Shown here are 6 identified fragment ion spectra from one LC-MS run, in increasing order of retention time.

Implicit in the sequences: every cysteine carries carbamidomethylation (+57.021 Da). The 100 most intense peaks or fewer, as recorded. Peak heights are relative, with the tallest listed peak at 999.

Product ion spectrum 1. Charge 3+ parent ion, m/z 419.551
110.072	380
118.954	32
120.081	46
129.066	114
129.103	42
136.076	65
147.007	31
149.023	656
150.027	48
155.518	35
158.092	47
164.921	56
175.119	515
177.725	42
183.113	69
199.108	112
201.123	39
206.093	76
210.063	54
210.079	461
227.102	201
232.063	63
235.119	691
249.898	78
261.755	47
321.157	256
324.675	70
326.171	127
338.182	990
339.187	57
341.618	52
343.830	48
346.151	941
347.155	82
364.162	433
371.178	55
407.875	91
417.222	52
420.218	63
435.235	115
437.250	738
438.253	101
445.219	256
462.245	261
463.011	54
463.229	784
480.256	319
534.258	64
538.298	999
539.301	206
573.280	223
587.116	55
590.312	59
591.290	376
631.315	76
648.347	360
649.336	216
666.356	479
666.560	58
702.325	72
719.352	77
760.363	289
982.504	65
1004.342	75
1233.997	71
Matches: {"HPEVQQTVYR": "confident, 99%"}
Fragment annotation: 175.119 y1, 338.182 y2, 437.250 y3, 538.298 y4, 666.356 y5, 235.119 b2, 364.162 b3, 463.229 b4, 591.290 b5, 719.352 b6, 158.092 y1-NH3, 321.157 y2-NH3, 648.347 y5-H2O, 649.336 y5-NH3, 324.675 y5-H2O^2, 346.151 b3-H2O, 445.219 b4-H2O, 573.280 b5-H2O, 702.325 b6-NH3, 435.235 a4, 183.113 int(TV-H2O), 199.108 int(PE-CO), 201.123 int(TV), 227.102 int(PE), 326.171 int(PEV), 110.072 H immonium, 136.076 Y immonium, 339.187 y2 M+1, 347.155 b3-H2O M+1, 438.253 y3 M+1, 539.301 y4 M+1

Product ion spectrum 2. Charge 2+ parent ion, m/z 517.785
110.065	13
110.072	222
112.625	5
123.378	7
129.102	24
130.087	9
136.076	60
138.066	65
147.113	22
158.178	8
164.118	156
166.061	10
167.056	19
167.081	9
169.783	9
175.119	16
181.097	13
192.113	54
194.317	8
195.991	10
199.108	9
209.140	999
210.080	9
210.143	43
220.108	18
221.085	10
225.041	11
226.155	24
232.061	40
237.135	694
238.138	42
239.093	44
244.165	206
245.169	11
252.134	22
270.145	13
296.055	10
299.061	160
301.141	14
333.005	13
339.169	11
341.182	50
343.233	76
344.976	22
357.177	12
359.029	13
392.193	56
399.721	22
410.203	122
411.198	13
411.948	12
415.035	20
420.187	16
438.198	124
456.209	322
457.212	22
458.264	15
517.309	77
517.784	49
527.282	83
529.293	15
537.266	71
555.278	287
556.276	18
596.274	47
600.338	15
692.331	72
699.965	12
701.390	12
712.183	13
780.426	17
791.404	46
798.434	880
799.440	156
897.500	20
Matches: {"HVPTAADVPK": "confident, 99%"}
Fragment annotation: 147.113 y1, 244.165 y2, 343.233 y3, 458.264 y4, 529.293 y5, 600.338 y6, 798.434 y8, 399.721 y8^2, 897.500 y9, 237.135 b2, 692.331 b7, 791.404 b8, 129.102 y1-H2O, 130.087 y1-NH3, 226.155 y2-H2O, 780.426 y8-H2O, 209.140 a2, 517.784 precursor^2, 181.097 int(PT-H2O), 199.108 int(PT), 252.134 int(PTA-H2O), 270.145 int(PTA), 341.182 int(PTAA), 357.177 int(AADV), 456.209 int(PTAAD), 555.278 int(PTAADV), 110.072 H immonium, 210.143 a2 M+1, 238.138 b2 M+1, 245.169 y2 M+1, 457.212 int(PTAAD) M+1, 556.276 int(PTAADV) M+1, 799.440 y8 M+1

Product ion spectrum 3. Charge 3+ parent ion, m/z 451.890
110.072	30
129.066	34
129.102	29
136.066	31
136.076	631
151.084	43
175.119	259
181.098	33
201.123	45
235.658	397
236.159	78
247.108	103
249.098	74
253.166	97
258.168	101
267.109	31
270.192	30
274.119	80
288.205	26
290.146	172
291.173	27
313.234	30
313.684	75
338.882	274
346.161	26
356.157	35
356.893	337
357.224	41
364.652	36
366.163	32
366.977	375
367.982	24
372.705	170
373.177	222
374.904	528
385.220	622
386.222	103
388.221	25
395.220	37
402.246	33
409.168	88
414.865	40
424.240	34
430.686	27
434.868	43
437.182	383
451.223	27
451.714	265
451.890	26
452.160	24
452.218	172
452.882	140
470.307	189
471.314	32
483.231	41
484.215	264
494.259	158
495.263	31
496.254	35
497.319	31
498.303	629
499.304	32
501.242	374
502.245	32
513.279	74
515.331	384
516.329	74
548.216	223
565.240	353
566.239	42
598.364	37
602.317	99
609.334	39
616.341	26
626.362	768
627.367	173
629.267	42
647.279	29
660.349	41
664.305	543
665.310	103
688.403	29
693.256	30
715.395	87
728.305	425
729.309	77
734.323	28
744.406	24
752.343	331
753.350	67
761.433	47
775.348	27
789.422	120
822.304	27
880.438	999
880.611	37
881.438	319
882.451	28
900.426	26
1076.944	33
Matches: {"LRDIQYQM[Oxidation]DR": "confident, 99%"}
Fragment annotation: 175.119 y1, 290.146 y2, 437.182 y3, 565.240 y4, 728.305 y5, 364.652 y5^2, 270.192 b2, 385.220 b3, 498.303 b4, 626.362 b5, 313.684 b5^2, 789.422 b6, 395.220 b6^2, 501.242 y4-CH4SO, 548.216 y4-NH3, 274.119 y4-H2O^2, 664.305 y5-CH4SO, 253.166 b2-NH3, 609.334 b5-NH3, 470.307 a4, 598.364 a5, 761.433 a6, 451.890 precursor^3, 513.279 int(RDIQ), 136.076 Y immonium, 386.222 b3 M+1, 471.314 a4 M+1, 499.304 b4 M+1, 502.245 y4-CH4SO M+1, 566.239 y4 M+1, 627.367 b5 M+1, 665.310 y5-CH4SO M+1, 729.309 y5 M+1

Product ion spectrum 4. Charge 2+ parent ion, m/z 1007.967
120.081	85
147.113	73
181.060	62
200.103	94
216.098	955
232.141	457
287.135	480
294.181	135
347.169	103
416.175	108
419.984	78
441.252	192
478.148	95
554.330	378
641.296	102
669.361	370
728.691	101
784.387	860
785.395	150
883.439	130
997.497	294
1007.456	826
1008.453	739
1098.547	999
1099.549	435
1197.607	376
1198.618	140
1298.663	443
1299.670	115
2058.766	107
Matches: {"SQAEDGETVTNVN[Deamidated]DLFFK": "confident, 99%"}
Fragment annotation: 147.113 y1, 294.181 y2, 441.252 y3, 554.330 y4, 669.361 y5, 784.387 y6, 997.497 y8, 1098.547 y9, 1197.607 y10, 1298.663 y11, 216.098 b2, 287.135 b3, 416.175 b4, 200.103 int(QA), 120.081 F immonium, 785.395 y6 M+1, 1099.549 y9 M+1, 1198.618 y10 M+1, 1299.670 y11 M+1

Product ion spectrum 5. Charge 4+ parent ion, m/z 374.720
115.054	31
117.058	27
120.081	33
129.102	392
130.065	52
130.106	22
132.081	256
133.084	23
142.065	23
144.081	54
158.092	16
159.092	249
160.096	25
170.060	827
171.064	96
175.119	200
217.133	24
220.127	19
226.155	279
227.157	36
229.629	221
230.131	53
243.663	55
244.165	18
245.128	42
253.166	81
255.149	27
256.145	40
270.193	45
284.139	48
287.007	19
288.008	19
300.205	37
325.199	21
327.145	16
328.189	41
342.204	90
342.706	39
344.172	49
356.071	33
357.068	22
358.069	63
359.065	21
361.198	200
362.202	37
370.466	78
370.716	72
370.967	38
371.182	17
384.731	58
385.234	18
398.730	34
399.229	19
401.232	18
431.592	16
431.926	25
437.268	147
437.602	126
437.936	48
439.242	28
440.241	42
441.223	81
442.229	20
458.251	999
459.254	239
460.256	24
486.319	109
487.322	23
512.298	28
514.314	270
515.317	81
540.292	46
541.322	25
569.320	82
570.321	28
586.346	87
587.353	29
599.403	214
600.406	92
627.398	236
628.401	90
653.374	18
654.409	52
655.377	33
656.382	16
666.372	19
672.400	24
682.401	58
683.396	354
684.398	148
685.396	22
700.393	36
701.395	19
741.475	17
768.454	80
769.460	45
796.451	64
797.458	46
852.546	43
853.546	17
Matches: {"WLRPFIPKPWR": "fairly confident, 90%"}
Fragment annotation: 175.119 y1, 361.198 y2, 458.251 y3, 229.629 y3^2, 586.346 y4, 683.396 y5, 342.204 y5^2, 437.268 y10^3, 700.393 b5, 158.092 y1-NH3, 344.172 y2-NH3, 440.241 y3-H2O, 441.223 y3-NH3, 569.320 y4-NH3, 666.372 y5-NH3, 512.298 y8-NH3^2, 439.242 b3-NH3, 220.127 b3-NH3^2, 796.451 b6-NH3, 398.730 b6-NH3^2, 672.400 a5, 370.466 precursor-NH3^4, 217.133 int(PF-CO), 226.155 int(PK), 245.128 int(PF), 256.145 int(PW-CO), 270.193 int(LR), 284.139 int(PW), 401.232 int(RPF), 514.314 int(LRPF), 120.081 F immonium, 159.092 W immonium, 160.096 W immonium M+1, 227.157 int(PK) M+1, 230.131 y3^2 M+1, 342.706 y5^2 M+1, 362.202 y2 M+1, 370.716 precursor-NH3^4 M+1, 370.967 precursor-NH3^4 M+2, 399.229 b6-NH3^2 M+1, 437.602 y10^3 M+1, 437.936 y10^3 M+2, 442.229 y3-NH3 M+1, 459.254 y3 M+1, 460.256 y3 M+2, 515.317 int(LRPF) M+1, 570.321 y4-NH3 M+1, 587.353 y4 M+1, 684.398 y5 M+1, 685.396 y5 M+2, 701.395 b5 M+1, 797.458 b6-NH3 M+1

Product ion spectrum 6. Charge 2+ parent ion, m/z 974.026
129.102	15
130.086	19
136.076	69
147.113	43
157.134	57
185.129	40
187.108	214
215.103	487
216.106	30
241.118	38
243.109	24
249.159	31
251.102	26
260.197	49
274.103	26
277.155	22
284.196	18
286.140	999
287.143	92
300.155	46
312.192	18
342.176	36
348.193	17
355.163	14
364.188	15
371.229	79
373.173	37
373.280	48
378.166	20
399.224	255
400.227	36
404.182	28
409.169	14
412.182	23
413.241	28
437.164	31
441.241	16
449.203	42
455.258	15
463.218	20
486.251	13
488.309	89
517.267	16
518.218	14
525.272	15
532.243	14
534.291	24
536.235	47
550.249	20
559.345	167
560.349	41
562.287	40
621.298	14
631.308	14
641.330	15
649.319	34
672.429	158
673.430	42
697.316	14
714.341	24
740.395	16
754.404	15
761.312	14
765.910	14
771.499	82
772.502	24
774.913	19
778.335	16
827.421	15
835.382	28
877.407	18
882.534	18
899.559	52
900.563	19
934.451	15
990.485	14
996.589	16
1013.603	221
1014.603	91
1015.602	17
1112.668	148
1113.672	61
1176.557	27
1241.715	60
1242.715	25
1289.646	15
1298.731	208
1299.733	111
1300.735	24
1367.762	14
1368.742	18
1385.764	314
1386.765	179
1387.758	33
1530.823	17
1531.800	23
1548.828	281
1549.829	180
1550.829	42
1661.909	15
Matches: {"DVAIYSGEVNQVIADLIK": "confident, 99%"}
Fragment annotation: 147.113 y1, 260.197 y2, 373.280 y3, 488.309 y4, 559.345 y5, 672.429 y6, 771.499 y7, 899.559 y8, 1013.603 y9, 1112.668 y10, 1241.715 y11, 1298.731 y12, 1385.764 y13, 1548.828 y14, 774.913 y14^2, 1661.909 y15, 215.103 b2, 286.140 b3, 399.224 b4, 562.287 b5, 649.319 b6, 835.382 b8, 934.451 b9, 1176.557 b11, 129.102 y1-H2O, 130.086 y1-NH3, 882.534 y8-NH3, 1367.762 y13-H2O, 1368.742 y13-NH3, 1530.823 y14-H2O, 1531.800 y14-NH3, 765.910 y14-H2O^2, 631.308 b6-H2O, 187.108 a2, 371.229 a4, 534.291 a5, 157.134 int(AI-CO), 185.129 int(AI), 243.109 int(NQ), 249.159 int(IY-CO), 251.102 int(YS), 274.103 int(SGE), 277.155 int(IY), 284.196 int(VAI), 300.155 int(IAD), 342.176 int(VNQ), 348.193 int(AIY), 364.188 int(IYS), 373.173 int(SGEV), 413.241 int(IADL), 437.164 int(YSGE), 455.258 int(NQVI), 136.076 Y immonium, 216.106 b2 M+1, 287.143 b3 M+1, 400.227 b4 M+1, 560.349 y5 M+1, 673.430 y6 M+1, 772.502 y7 M+1, 900.563 y8 M+1, 1014.603 y9 M+1, 1015.602 y9 M+2, 1113.672 y10 M+1, 1242.715 y11 M+1, 1299.733 y12 M+1, 1300.735 y12 M+2, 1386.765 y13 M+1, 1387.758 y13 M+2, 1549.829 y14 M+1, 1550.829 y14 M+2

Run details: Taxon: Homo sapiens. Cleavage enzyme: trypsin. Method used for fragmentation: HCD.